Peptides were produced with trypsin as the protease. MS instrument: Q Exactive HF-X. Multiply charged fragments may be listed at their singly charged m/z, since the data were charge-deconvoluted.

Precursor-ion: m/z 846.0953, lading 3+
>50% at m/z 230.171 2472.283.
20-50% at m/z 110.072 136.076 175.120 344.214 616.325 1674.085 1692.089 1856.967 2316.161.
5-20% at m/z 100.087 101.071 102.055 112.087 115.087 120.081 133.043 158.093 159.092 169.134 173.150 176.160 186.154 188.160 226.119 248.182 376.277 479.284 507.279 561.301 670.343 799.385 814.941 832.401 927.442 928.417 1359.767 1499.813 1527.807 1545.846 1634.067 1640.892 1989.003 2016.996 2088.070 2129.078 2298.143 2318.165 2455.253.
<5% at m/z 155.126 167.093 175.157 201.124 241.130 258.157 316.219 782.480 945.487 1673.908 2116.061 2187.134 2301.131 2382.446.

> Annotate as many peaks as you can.
immonium Q 101.071, immonium E 102.055, immonium R-NH3 112.087, immonium C(cam) 133.043, immonium Y 136.076, y1-NH3 158.093, immonium W 159.092, y1 175.120, whole tag 230.171, y2-CH4SO 258.157, a1 316.219, b1 344.214, a2 479.284, b2 507.279, y5-CH4SO 616.325, b3 670.343, b4 799.385, y7-CH4SO 832.401, b5 927.442, y8-CH4SO 945.487, y10-CH4SO 1359.767, a8 1499.813, b8 1527.807, y11-CH4SO 1545.846, b9 1640.892, y12-CH4SO 1673.908, b11 1856.967, a12 1989.003, b12 2016.996, a13 2088.070, b13 2116.061, y15-CH4SO 2129.078

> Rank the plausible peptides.
[TMT6plex]-NYYEQWGK[TMT6plex]LTDC[Carbamidomethyl]VVM[Oxidation]R
Match confidence: 0.99

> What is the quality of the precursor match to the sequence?
From the calculated m/z, 846.0958, an error of -0.6 ppm follows.